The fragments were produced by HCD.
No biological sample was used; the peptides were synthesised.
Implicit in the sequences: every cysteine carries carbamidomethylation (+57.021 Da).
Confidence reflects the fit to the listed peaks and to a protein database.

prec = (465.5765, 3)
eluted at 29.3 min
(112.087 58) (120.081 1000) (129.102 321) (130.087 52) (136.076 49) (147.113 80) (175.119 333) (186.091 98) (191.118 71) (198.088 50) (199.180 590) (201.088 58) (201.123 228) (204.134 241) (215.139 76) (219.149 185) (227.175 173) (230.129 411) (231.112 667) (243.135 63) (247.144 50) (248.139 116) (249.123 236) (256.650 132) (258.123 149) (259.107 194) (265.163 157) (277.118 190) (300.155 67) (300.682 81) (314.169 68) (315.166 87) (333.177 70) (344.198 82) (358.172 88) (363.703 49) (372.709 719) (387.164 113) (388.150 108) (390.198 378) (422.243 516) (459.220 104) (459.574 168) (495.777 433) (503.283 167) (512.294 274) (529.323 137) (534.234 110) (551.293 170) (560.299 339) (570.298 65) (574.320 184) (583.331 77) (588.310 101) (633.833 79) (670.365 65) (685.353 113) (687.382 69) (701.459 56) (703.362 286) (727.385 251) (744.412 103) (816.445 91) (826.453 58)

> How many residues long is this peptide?
Length: 12 residues.

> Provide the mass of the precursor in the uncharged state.
It comes to 1393.708 Da, via (m/z − 1.00728) × 3.

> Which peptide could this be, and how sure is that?
QFEFVGSAPTRR
Chance of being right: 99%
Lower-ranked matches: none found

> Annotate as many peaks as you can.
112.09 -> imm R-NH3, 120.08 -> imm F, 175.12 -> y(1), 219.15 -> int. FV-CO, 247.14 -> int. FV, 248.14 -> a(2), 249.12 -> int. FE-CO, 256.65 -> y(4)-NH3++, 258.12 -> b(2)-H2O, 259.11 -> b(2)-NH3, 265.16 -> y(4)++, 277.12 -> int. FE, 300.68 -> y(5)++, 315.17 -> int. VGSA, 344.20 -> y(6)++, 363.70 -> y(7)-H2O++, 372.71 -> y(7)++, 387.16 -> b(3)-H2O, 388.15 -> b(3)-NH3, 422.24 -> y(8)++, 459.57 -> p-H2O+++, 495.78 -> y(9)++, 512.29 -> y(4)-NH3, 529.32 -> y(4), 534.23 -> b(4)-H2O, 551.29 -> y(10)-H2O++, 560.30 -> y(10)++, 583.33 -> y(5)-NH3, 633.83 -> y(11)++, 670.37 -> y(6)-NH3, 727.39 -> y(7)-NH3, 744.41 -> y(7), 826.45 -> y(8)-NH3

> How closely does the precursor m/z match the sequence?
The theoretical value, m/z 465.5774, yields a relative error of -1.8 ppm.

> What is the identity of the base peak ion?
m/z 120.081 is due to imm F, that is, the immonium ion of phenylalanine.

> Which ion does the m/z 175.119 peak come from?
The ion y(1) gives the peak at m/z 175.119; it corresponds to the last residue (R), charge 1+.

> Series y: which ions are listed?
y1, y4, y5, y6, y7, y8, y9, y10 and y11.